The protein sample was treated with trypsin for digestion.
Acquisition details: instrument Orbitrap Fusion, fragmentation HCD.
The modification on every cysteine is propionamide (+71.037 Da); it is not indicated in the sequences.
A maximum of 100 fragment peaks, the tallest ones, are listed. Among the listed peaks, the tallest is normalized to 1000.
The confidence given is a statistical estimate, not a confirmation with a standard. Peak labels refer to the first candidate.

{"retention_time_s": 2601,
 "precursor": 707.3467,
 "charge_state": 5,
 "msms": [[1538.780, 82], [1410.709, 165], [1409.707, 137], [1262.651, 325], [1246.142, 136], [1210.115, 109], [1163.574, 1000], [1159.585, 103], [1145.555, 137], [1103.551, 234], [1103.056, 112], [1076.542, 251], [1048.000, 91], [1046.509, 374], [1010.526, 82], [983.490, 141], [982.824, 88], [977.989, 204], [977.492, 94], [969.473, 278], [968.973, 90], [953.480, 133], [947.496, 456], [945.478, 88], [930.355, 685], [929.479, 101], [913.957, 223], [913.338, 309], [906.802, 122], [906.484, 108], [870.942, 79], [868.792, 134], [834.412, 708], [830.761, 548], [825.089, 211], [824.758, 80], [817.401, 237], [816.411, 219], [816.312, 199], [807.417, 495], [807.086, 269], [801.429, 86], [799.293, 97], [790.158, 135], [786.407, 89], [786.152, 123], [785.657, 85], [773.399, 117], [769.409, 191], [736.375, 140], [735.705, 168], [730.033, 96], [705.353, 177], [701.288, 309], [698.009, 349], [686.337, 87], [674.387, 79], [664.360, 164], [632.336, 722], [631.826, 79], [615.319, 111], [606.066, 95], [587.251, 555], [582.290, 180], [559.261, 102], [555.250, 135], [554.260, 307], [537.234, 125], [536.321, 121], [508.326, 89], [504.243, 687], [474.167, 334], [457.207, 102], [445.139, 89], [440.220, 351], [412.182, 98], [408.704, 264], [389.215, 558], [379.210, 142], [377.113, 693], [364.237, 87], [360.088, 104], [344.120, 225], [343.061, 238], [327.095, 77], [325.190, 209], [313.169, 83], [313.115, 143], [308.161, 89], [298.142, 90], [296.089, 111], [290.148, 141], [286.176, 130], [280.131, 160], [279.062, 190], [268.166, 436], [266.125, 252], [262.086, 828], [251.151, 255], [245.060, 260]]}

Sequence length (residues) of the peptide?
The peptide has 30 residues.

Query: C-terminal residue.
That is arginine (R).

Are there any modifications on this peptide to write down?
Yes, report oxidation on M2 and oxidation on W25.

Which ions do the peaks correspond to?
290.148 (y2 +DR), 389.215 (y3 +V), 504.243 (y4 +D), 632.336 (y5 +K), 834.412 (y6 +W(ox)), 947.496 (y7 +L), 1076.542 (y8 +E), 1163.574 (y9 +S), 582.290 (y9++), 1262.651 (y10 +V), 631.826 (y10++), 1409.707 (y11 +F), 705.353 (y11++), 769.409 (y12++ +K), 913.957 (y15++ +SSD), 977.989 (y16++ +Q), 1046.509 (y17++ +H), 698.009 (y17+++), 1103.056 (y18++ +L), 735.705 (y18+++), 1159.585 (y19++ +L), 773.399 (y19+++), 1210.115 (y20++ +T), 807.086 (y20+++), 830.761 (y21+++ +A), 982.824 (y25+++), 262.086 (b2 +NM(ox)), 377.113 (b3 +D), 474.167 (b4 +P), 587.251 (b5 +L), 701.288 (b6 +N), 816.312 (b7 +D), 930.355 (b8 +N), 615.319 (y5-NH3), 308.161 (y5-NH3++), 816.411 (y6-H2O), 408.704 (y6-H2O++), 929.479 (y7-H2O), 1145.555 (y9-H2O), 968.973 (y16-H2O++), 969.473 (y16-NH3++), 245.060 (b2-NH3), 313.115 (b3-CH4SO), 360.088 (b3-NH3), 799.293 (b7-NH3), 913.338 (b8-NH3), 251.151 (internal LH), 266.125 (internal HQ), 268.166 (internal IAT-H2O), 286.176 (internal IAT), 325.190 (internal PLN), 344.120 (internal NDN), 364.237 (internal LLH), 379.210 (internal LHQ), 457.207 (internal LNDN), 554.260 (internal PLNDN), 807.417 (y20+++ isotope), 1103.551 (y18++ isotope), 1410.709 (y11 isotope)

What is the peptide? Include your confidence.
NM(ox)DPLNDNIATLLHQSSDKFVSELW(ox)KDVDR, fairly high

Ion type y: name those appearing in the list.
y2, y3, y4, y5, y6, y7, y8, y9, y10, y11, y12, y15, y16, y17, y18, y19, y20, y21 and y25.